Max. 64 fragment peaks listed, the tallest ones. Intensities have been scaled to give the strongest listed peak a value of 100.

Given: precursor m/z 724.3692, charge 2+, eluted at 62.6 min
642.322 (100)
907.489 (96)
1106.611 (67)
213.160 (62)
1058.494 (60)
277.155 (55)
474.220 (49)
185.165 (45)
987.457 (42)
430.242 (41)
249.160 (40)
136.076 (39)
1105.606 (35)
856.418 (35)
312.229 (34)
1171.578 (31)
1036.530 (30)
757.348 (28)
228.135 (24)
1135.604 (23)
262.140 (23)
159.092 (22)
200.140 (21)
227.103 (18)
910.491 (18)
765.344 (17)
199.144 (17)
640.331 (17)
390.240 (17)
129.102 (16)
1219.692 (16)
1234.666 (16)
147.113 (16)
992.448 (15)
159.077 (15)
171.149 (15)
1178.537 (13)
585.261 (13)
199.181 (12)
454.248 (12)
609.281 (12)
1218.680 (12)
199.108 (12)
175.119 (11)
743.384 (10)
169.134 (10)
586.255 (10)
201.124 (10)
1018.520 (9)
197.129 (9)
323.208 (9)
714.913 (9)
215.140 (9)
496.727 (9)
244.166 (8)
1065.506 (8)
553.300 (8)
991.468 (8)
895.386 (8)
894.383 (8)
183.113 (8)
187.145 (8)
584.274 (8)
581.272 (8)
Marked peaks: immonium Y = 136.08; y1 = 175.12; a2 = 249.16; b2 = 277.16; b3 = 390.24; y4 = 430.24; y6 = 642.32; y7 = 757.35; y8 = 856.42; y9 = 987.46; y10 = 1058.49; y11 = 1171.58
Interpretation: YLIAMVDPDAPSR (confidence 99%)
Modifications: none
Elemental formula: C64H102N16O20S
Matched intensity: 34%
Bonds covered: 8 of 12
Measured neutral mass: 1446.724 Da
Residues whose order the peaks leave open: Y1-L2, P8-D9, A10-S12

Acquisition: Enzyme used for proteolysis: trypsin. The instrument in this experiment was Orbitrap Fusion Lumos.